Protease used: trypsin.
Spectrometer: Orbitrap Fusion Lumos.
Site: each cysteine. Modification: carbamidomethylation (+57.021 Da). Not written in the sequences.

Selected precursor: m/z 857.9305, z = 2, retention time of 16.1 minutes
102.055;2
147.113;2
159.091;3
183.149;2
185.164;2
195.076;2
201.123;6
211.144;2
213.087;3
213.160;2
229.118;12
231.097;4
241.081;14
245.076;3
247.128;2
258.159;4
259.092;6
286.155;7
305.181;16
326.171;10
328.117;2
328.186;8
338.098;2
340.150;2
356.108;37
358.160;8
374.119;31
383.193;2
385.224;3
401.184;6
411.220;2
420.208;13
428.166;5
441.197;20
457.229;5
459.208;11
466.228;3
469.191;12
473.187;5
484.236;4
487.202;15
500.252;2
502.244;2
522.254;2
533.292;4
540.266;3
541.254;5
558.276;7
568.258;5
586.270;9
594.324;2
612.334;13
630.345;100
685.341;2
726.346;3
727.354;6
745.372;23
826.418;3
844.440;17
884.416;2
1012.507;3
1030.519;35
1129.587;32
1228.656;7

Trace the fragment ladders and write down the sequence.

Precursor m/z 857.9305 at 2+ works out to 1713.846 Da neutral mass.

For the y series, read from the C-terminus and start from water plus a proton (19.018):
y1 147.113: +128.095 = K
y3 305.181: +158.068 = maybe A + S, or G + T; order not shown
y4 420.208: +115.027 = D
y5 533.292: +113.084 = L/I
y6 630.345: +97.053 = P
y7 745.372: +115.027 = D
y8 844.440: +99.068 = V
y9 1030.519: +186.079 = W
y10 1129.587: +99.068 = V
y11 1228.656: +99.069 = V
Difference between MH+ and the last y ion: 486.20 = a gap that this step does not resolve

b fragments, read from the N-terminus, starting with one proton (1.007):
b2 259.092: +258.085 = perhaps E + E
b3 374.119: +115.027 = D
b4 487.202: +113.083 = L/I
b5 586.270: +99.068 = V
b6 685.341: +99.071 = V

What the steps support is [258.085 Da]DLVVWVDPLD[158.068 Da]K; they leave the rest open. Read L as L or I.

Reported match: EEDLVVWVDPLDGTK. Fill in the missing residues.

258.085 Da is EE, whose residues add up to 258.085.
158.068 Da is GT, whose residues add up to 158.069.
Total: 1713.846 Da calculated, 1713.846 Da from the precursor.

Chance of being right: 99%
Interpreted peaks:
102.055,a1+
147.113,y1+
159.091,immonium W
183.149,internal PL-CO
185.164,internal LV-CO
201.123,internal DL-CO
211.144,internal PL
213.087,internal DP
213.160,internal LV
229.118,internal DL
231.097,a2+
241.081,b2-H2O+
245.076,internal ED
258.159,internal VW-CO
259.092,b2+
286.155,internal VW
305.181,y3+
326.171,internal DPL
328.186,internal DLV
340.150,internal EDL-H2O
356.108,b3-H2O+
358.160,internal EDL
374.119,b3+
383.193,internal PLDG
385.224,internal VVW
401.184,internal WVD
420.208,y4+
441.197,internal DPLD
457.229,internal EDLV
459.208,a4+
469.191,b4-H2O+
484.236,internal PLDGT
487.202,b4+
500.252,internal VWVD
533.292,y5+
558.276,a5+
568.258,b5-H2O+
586.270,b5+
612.334,y6-H2O+
630.345,y6+
685.341,b6+
727.354,y7-H2O+
745.372,y7+
844.440,y8+
1012.507,y9-H2O+
1030.519,y9+
1129.587,y10+
1228.656,y11+